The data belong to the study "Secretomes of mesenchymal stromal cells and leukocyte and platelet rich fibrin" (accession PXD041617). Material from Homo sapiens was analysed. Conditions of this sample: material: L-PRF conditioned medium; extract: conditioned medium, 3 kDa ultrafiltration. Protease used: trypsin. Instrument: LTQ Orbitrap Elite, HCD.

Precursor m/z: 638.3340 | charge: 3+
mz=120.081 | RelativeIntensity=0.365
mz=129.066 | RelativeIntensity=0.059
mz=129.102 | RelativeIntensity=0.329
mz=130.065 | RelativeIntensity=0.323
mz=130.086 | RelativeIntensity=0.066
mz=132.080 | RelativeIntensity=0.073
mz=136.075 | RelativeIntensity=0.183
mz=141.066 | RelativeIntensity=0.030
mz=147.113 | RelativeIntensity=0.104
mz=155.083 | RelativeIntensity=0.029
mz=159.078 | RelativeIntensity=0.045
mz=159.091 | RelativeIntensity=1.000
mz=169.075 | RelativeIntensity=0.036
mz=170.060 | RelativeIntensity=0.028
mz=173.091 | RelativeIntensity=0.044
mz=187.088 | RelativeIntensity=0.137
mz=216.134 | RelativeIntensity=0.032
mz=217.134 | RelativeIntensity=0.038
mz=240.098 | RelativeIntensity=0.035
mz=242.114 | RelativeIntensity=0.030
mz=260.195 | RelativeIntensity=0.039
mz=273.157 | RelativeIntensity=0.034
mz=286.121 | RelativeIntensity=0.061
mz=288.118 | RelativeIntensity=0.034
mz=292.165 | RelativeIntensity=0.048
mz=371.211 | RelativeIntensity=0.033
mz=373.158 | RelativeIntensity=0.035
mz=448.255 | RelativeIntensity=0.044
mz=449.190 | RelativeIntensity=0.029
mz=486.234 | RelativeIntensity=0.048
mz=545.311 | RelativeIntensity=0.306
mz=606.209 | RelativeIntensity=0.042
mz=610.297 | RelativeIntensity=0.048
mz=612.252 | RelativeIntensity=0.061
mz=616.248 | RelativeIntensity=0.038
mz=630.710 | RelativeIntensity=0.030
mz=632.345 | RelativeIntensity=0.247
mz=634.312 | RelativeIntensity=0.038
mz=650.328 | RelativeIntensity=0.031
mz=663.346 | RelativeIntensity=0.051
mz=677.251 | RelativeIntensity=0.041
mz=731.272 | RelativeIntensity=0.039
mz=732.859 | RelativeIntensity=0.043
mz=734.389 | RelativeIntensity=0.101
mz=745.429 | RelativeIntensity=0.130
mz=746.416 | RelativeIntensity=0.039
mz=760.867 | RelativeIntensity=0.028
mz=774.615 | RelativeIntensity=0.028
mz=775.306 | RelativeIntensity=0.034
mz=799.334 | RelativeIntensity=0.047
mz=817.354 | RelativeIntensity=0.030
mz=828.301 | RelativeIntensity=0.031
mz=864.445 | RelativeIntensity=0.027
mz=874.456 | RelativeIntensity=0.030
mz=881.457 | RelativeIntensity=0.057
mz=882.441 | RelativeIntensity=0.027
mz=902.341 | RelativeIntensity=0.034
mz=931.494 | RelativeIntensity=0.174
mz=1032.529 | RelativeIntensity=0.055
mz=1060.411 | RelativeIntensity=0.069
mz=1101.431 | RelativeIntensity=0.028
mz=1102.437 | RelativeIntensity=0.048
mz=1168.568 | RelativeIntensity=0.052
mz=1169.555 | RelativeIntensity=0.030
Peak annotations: 147.113 [y1 +K]; 260.195 [y2 +I]; 448.255 [y4 +GM]; 545.311 [y5 +P]; 273.157 [y5++]; 632.345 [y6 +S]; 745.429 [y7 +I]; 874.456 [y8 +E]; 931.494 [y9 +G]; 1032.529 [y10 +T]; 292.165 [b2 +YK]; 663.346 [b6]; 734.389 [b7 +A]; 881.457 [b8 +F]; 1168.568 [b11 +TGE]; 129.102 [y1-H2O]; 130.086 [y1-NH3]; 242.114 [int SPG]; 286.121 [int PGM]; 288.118 [int TGE]; 120.081 [Imm-F]; 136.075 [Imm-Y]
Likeliest peptide: YKVTNGAFTGEISPGMIK [confident, 99%]
Mods: none
Molecular formula: C86H137N21O26S
Calculated mass: 1911.9764 Da
Mass error: +2.0 ppm
Share of listed intensity explained: 46%
Observed mass: 1911.980 Da
Specificity: one end was not made by the enzyme
Residues the ladder does not order: Y1-K2, V3-G6, G15-M16